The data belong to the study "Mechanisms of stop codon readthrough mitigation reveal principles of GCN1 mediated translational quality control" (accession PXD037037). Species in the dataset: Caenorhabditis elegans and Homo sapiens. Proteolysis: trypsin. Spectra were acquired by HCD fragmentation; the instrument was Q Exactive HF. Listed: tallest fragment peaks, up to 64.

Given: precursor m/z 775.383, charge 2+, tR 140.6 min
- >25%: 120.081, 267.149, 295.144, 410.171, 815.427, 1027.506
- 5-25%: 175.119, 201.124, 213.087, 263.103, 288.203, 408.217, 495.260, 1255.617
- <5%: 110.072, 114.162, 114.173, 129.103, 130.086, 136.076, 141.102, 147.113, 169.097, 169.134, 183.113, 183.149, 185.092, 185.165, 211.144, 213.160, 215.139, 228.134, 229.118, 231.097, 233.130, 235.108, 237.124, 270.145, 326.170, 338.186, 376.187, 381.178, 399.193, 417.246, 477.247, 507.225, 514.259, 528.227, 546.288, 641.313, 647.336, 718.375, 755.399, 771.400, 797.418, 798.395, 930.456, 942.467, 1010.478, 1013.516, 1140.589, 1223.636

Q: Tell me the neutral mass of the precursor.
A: Taking the proton mass 1.00728 off the m/z and then multiplying by 2 gives 1548.751 Da.

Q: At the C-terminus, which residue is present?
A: That is arginine (R).

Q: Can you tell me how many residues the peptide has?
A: A total of 13 residues.

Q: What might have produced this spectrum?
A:
1. FFDIPDPATEEIR (prob. 99%)

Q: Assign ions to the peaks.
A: 815.427 y7, 410.171 b3, 120.081 Imm-F, 1027.506 y9, 267.149 a2, 295.144 b2, 201.124 internal-DI-CO, 288.203 y2, 175.119 y1, 263.103 internal-FD, 1255.617 y11, 408.217 y7++, 213.087 internal-PD, 930.456 y8, 417.246 y3, 1140.589 y10, 798.395 y7-NH3, 185.092 internal-PD-CO, 528.227 internal-PATEE, 718.375 y6, 647.336 y5, 514.259 y9++, 381.178 internal-PDPA, 1010.478 y9-NH3, 183.149 internal-IP-CO, 229.118 internal-DI, 797.418 y7-H2O, 169.097 internal-PA, 231.097 internal-TE, 546.288 y4, 376.187 internal-FDI, 641.313 internal-PATEEI, 141.102 internal-PA-CO, 270.145 internal-PAT, 235.108 internal-FD-CO, 211.144 internal-IP, 326.170 internal-DIP

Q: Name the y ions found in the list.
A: y1, y2, y3, y4, y5, y6, y7, y8, y9, y10 and y11.

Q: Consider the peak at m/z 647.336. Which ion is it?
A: The peak at m/z 647.336 is assigned to y5, which represents the last 5 residues (TEEIR), charge 1+.